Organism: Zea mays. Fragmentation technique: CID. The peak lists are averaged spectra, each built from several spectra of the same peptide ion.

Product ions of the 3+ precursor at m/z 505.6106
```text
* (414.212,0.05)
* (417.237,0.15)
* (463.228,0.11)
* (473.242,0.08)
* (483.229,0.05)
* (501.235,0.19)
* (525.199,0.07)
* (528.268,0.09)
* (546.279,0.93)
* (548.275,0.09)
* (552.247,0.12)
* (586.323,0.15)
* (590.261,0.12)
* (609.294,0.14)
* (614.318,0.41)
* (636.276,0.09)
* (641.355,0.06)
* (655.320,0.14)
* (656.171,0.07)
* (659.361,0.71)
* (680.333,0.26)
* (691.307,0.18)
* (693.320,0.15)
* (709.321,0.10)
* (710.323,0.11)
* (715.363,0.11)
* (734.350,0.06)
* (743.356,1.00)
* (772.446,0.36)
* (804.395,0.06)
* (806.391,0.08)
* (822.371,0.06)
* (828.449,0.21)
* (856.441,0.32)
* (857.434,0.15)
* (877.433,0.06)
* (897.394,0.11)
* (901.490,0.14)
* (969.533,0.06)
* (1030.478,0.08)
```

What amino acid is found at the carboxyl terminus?
Residue: arginine (R).

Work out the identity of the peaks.
417.237 -> y3 +ELR; 546.279 -> y4 +E; 659.361 -> y5 +L; 772.446 -> y6 +L; 901.490 -> y7 +E; 414.212 -> b3 +RQE; 501.235 -> b4 +S; 614.318 -> b5 +L; 743.356 -> b6 +E; 856.441 -> b7 +L; 969.533 -> b8 +L; 528.268 -> y4-H2O; 641.355 -> y5-H2O; 483.229 -> b4-H2O; 473.242 -> a4; 586.323 -> a5; 715.363 -> a6; 828.449 -> a7; 857.434 -> b7 iso1

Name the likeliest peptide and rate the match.
RQESLELLEELR
Confidence: 99%

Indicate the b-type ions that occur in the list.
b3, b4, b5, b6, b7 and b8.

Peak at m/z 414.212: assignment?
m/z 414.212 corresponds to b3, i.e. the first 3 residues (RQE), charge 1+.

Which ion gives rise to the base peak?
The ion b6 gives the peak at m/z 743.356; it corresponds to the first 6 residues (RQESLE), charge 1+.

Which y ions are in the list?
y3, y4, y5, y6 and y7.